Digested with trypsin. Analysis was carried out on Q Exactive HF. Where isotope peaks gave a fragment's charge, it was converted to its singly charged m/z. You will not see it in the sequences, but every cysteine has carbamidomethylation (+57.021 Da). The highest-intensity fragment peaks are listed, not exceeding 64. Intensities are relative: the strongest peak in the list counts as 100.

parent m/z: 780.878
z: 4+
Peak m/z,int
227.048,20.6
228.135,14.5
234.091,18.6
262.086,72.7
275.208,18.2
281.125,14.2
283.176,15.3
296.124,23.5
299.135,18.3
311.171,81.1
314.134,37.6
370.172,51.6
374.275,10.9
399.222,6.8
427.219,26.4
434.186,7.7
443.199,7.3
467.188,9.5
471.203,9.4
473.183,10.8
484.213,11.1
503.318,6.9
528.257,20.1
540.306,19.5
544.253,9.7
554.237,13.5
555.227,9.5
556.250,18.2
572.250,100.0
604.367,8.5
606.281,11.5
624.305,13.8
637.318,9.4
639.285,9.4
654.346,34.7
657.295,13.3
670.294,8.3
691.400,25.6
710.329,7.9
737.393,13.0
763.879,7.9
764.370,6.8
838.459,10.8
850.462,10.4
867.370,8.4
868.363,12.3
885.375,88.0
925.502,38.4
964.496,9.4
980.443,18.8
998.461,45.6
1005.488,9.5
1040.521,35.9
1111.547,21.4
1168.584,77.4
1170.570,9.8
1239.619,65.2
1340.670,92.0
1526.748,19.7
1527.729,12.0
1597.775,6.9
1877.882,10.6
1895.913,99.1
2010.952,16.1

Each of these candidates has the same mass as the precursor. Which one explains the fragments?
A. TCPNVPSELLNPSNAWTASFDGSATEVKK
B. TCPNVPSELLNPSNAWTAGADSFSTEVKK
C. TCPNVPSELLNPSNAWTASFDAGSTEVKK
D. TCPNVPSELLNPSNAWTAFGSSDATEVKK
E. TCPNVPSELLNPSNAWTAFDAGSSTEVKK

Best fit: B
Series b and y, matched ions: 18 for A, 22 for B, 19 for C, 19 for D and 19 for E.

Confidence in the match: confident
Marked peaks: 228.135 int. LN, 234.091 a2, 262.086 b2, 275.208 y2, 281.125 int. NPS-H2O, 296.124 int. PSE-H2O, 299.135 int. NPS, 311.171 int. PNV, 314.134 int. PSE, 370.172 int. PSNA, 374.275 y3, 427.219 int. PSEL, 471.203 int. CPNV, 473.183 b4, 503.318 y4, 540.306 int. PSELL, 544.253 a5, 554.237 b5-H2O, 555.227 b5-NH3, 556.250 int. PSNAW, 572.250 b5, 604.367 y5, 654.346 int. PSELLN, 657.295 int. PSNAWT, 691.400 y6, 763.879 y14++, 838.459 y7, 867.370 b8-H2O, 885.375 b8, 925.502 y8, 980.443 b9-H2O, 998.461 b9, 1005.488 y19++, 1040.521 y9, 1111.547 b10, 1168.584 y11, 1239.619 y12, 1340.670 y13, 1526.748 y14, 1597.775 y15, 1877.882 y18-H2O, 1895.913 y18